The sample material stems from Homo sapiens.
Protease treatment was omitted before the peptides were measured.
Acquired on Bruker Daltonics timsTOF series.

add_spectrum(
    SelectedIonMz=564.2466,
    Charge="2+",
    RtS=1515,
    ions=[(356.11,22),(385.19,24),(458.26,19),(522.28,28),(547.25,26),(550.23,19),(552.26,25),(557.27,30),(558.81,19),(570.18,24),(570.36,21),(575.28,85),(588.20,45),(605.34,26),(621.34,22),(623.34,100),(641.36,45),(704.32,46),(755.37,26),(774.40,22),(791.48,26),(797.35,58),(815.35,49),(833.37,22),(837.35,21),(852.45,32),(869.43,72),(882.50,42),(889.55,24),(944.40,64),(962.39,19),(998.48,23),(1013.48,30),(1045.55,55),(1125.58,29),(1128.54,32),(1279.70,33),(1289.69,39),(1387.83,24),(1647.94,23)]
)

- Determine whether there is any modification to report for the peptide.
  No.

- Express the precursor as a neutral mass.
  Evaluating 2 × (m/z − 1.00728) gives 1126.479 Da.

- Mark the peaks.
  522.28 y4
623.34 y5
869.43 y7
998.48 y8
833.37 b7
962.39 b8
605.34 y5-H2O
356.11 b3-H2O
588.20 b5-H2O
815.35 b7-H2O
944.40 b8-H2O
458.26 int(TKVE)

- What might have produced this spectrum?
  EEDMTKVEF
Reliability: 0.99

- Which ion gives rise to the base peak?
  The peak at m/z 623.34 comes from y5, that is, the last 5 residues (TKVEF), charge 1+.

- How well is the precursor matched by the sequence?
  The expected m/z is 564.2499, making the error -5.8 ppm.